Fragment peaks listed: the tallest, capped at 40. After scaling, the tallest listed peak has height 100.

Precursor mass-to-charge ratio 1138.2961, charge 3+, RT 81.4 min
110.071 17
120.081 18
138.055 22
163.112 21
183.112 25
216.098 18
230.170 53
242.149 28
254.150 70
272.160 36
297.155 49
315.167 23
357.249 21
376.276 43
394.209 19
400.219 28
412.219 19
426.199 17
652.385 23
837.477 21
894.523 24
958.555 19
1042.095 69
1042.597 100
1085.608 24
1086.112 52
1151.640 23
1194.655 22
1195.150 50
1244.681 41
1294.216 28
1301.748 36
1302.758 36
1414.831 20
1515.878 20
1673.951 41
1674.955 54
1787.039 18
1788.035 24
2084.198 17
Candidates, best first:
1) ISALQSAGVVVSMSPAQLGTTIYK[+229.1629]EFEK[+229.1629], very likely
Modified residues: a TMT 6/10/11-plex tag on K24 and a TMT 6/10/11-plex tag on K28 | Elemental formula: C148[13C]8H256N34[15N]2O46S | Mass error: -1.9 ppm | Backbone bonds with an ion: 11 of 27 | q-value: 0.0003 | Source protein: Succinate--CoA ligase [ADP/GDP-forming] subunit alpha, mitochondrial (Suclg1, Q9WUM5) | Protein's organism: Mus musculus | Observed mass: 3411.866 Da
Annotation: 120.081: Imm-F; 183.112: b(2)-H2O; 216.098: int(SAG); 230.170: intact tag; 254.150: b(3)-H2O; 272.160: b(3); 297.155: int(PAQ); 315.167: int(SAGV); 376.276: y(1); 400.219: int(SALQ); 652.385: y(3); 837.477: y(10)^2; 1042.095: y(14)^2; 1042.597: y(14)^2 iso1; 1085.608: y(15)^2; 1086.112: y(15)^2 iso1; 1194.655: y(17)^2; 1195.150: y(17)^2 iso1; 1301.748: y(6); 1302.758: y(6) iso1; 1414.831: y(7); 1515.878: y(8); 1673.951: y(10); 1674.955: y(10) iso1; 1787.039: y(11); 1788.035: y(11) iso1

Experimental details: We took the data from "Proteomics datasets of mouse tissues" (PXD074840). The analysed material came from Mus musculus. Tissue-resolved proteome and N-glycoproteome atlas of adult male and female C57BL/6N mice across many tissues. Each tissue was analysed as a TMT 11-plex set of five males and five females plus a pooled reference. Recorded for this sample: strain: C57BL/6N; sex: male and female mixed in TMT set. Digestion of the proteins employed trypsin. The spectra come from Orbitrap Exploris 240, and fragmentation was by HCD.